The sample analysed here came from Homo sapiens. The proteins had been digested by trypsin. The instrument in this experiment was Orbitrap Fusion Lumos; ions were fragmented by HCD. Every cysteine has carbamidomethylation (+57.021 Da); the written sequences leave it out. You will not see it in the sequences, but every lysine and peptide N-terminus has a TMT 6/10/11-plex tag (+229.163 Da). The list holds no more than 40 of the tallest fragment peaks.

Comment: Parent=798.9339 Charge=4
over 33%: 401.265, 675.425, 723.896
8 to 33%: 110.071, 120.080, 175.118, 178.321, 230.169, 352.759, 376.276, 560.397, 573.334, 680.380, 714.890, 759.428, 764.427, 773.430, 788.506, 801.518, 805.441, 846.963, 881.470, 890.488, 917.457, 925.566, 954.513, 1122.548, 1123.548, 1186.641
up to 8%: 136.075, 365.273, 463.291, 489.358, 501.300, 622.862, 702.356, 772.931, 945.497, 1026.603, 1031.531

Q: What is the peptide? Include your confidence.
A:
* KVN[Deamidated]AEGSVDSVFSQVCTHLDALK (0.98)

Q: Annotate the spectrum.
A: 401.265 [b3²⁺], 723.896 [b10²⁺], 675.425 [y4], 773.430 [b11²⁺], 560.397 [y3], 680.380 [b9²⁺], 714.890 [b10-H2O²⁺], 230.169 [cleaved tag], 788.506 [y5], 376.276 [y1], 120.080 [imm. F], 110.071 [imm. H], 846.963 [b12²⁺], 764.427 [b11-H2O²⁺], 925.566 [y6], 881.470 [b13-H2O²⁺], 573.334 [b7²⁺], 890.488 [b13²⁺], 1186.641 [y8], 954.513 [b14²⁺], 801.518 [b3], 489.358 [y2], 622.862 [b8²⁺], 945.497 [b14-H2O²⁺], 1026.603 [y7], 463.291 [y6²⁺], 501.300 [b5²⁺]